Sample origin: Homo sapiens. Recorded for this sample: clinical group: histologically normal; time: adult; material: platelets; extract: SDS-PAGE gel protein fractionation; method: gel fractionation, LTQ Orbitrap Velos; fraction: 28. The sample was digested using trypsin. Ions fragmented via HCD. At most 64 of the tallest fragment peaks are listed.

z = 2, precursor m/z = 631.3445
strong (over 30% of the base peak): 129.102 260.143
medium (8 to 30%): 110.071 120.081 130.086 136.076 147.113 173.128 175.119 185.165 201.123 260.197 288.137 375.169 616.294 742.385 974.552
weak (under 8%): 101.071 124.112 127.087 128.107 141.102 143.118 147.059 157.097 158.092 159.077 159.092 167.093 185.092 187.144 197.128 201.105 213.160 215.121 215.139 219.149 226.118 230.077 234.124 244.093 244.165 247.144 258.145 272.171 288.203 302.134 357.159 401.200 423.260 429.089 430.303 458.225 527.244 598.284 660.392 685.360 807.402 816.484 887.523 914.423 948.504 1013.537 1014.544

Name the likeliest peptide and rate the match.
[Carbamyl]-MLSAGVTEAVLK
P(correct): 99%
Alternatives: none close

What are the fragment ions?
a2+ (260.143), y1-H2O+ (129.102), y1+ (147.113), y1-NH3+ (130.086), y10+ (974.552), b2+ (288.137), y2+ (260.197), int LS-CO (173.128), b3+ (375.169), int LS (201.123), int VL-CO (185.165), int TEA (302.134), a1+ (147.059), y8+ (816.484), y6+ (660.392), int SA (159.077), b3-H2O+ (357.159), y4+ (430.303), int GV (157.097), int GVT (258.145), int VL (213.160), y9+ (887.523), int VTEA (401.200)

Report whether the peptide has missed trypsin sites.
Zero.